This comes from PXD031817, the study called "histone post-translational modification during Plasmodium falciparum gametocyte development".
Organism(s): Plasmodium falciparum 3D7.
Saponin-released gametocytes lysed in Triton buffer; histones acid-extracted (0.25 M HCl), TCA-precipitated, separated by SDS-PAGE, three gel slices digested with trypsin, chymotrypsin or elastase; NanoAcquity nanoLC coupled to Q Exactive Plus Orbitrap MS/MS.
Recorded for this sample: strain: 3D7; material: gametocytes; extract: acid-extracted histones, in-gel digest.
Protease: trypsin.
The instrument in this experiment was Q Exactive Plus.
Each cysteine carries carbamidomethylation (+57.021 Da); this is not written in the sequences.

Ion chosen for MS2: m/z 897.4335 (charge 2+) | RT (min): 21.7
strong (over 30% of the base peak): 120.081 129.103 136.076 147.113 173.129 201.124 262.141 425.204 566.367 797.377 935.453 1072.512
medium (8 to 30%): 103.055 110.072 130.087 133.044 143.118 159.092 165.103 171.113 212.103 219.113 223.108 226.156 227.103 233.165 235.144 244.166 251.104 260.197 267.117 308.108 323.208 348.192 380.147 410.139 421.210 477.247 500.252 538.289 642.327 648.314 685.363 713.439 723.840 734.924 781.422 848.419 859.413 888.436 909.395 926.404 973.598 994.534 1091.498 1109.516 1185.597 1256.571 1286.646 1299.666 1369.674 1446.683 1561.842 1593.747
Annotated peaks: y1 +K 147.113, y2 +D 262.141, y3 +Y 425.204, y4 +I 538.289, y5 +F 685.363, y6 +Y 848.419, y7 +S 935.453, y8 +H 1072.512, y9 +I 1185.597, y10 +T 1286.646, y11 +C 1446.683, y11++ 723.840, y12 +F 1593.747, y12++ 797.377, b2 +SI 201.124, b3 +F 348.192, b7 859.413, b9 +SY 1109.516, b10 +F 1256.571, b11 +I 1369.674, y1-H2O 129.103, y1-NH3 130.087, b7-H2O++ 421.210, b9-H2O 1091.498, a2 173.129, parent-H2O++ 888.436, int SY-CO 223.108, int SY 251.104, int FC 308.108, imm(H) 110.072, imm(F) 120.081, imm(C(cam)) 133.044, imm(Y) 136.076
Leading candidate: SIFCTIHSYFIYDK
Certainty: 0.99
Competing matches: none close
Mods: only the fixed ones
Chemical formula: C85H120N18O23S
Precursor mass error: +1.7 ppm
Explained intensity: 66%
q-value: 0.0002
Protein: Gametocyte surface protein P45/48 (PF45/48, Q8I6T1)
Measured neutral mass: 1792.852 Da
Order taken from the database: S1-I2